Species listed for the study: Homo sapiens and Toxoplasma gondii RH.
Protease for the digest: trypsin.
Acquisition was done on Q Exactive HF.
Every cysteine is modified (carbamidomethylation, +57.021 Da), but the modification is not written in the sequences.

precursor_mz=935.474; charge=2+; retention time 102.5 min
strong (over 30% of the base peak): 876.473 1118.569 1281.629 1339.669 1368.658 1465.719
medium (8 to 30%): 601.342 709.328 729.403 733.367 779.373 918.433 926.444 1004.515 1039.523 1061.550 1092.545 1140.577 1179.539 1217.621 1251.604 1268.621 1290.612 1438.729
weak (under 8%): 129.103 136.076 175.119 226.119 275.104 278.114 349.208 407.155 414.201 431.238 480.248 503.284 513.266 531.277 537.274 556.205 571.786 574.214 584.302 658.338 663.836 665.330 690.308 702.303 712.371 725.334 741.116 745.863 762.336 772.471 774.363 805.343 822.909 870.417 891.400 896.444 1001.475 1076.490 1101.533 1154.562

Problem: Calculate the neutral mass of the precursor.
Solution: Take the m/z, subtract 1.00728, multiply what remains by 2, and you get 1868.933 Da.

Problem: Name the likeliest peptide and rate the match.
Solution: DKSTVAQTLFNQGMTTK (confident)

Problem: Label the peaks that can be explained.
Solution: 129.103 = y1-H2O+, 226.119 = b2-H2O+, 349.208 = y3+, 414.201 = b4-H2O+, 480.248 = y4+, 503.284 = a5+, 513.266 = b5-H2O+, 531.277 = b5+, 537.274 = y5+, 584.302 = b6-H2O+, 658.338 = b12-H2O++, 665.330 = y6+, 712.371 = b7-H2O+, 762.336 = y7-NH3+, 779.373 = y7+, 926.444 = y8+, 1039.523 = y9+, 1140.577 = y10+, 1251.604 = y11-NH3+, 1268.621 = y11+, 1339.669 = y12+, 1438.729 = y13+

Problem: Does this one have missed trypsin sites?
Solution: 1 altogether: after K2.

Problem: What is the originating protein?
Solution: Long-chain fatty acid CoA ligase, putative (BN1205_103635, V4YTZ2, Toxoplasma gondii), residues 428 to 444.